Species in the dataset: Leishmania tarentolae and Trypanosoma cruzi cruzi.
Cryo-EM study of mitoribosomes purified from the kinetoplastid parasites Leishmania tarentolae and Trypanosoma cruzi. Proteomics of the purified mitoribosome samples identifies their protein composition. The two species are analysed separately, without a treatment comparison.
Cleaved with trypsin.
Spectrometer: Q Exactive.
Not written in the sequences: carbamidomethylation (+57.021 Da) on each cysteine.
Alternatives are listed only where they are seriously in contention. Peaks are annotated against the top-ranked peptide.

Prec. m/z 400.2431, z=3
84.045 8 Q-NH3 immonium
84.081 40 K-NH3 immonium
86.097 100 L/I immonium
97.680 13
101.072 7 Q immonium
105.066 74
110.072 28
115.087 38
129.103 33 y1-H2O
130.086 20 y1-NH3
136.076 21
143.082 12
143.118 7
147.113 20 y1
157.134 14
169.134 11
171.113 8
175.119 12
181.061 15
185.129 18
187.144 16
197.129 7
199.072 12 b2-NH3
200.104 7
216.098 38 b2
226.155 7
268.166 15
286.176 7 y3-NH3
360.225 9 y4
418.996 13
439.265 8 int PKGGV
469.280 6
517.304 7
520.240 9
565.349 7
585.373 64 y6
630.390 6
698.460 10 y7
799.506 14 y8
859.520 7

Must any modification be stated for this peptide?
No modifications to list.

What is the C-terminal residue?
K, that is, lysine.

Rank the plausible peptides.
SQLATIPKGGVK (almost certain, 99%)

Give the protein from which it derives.
Uncharacterized protein (LtaPh_0305800, A0A640K7D3, Leishmania tarentolae), residues 353 to 364.

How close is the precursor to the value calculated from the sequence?
Theoretical m/z = 400.2433, thus error = -0.5 ppm.

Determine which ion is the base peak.
m/z 86.097 is L/I immonium: the immonium ion of leucine or isoleucine.

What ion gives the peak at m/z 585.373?
It is y6 at m/z 585.373: the last 6 residues (PKGGVK), charge 1+.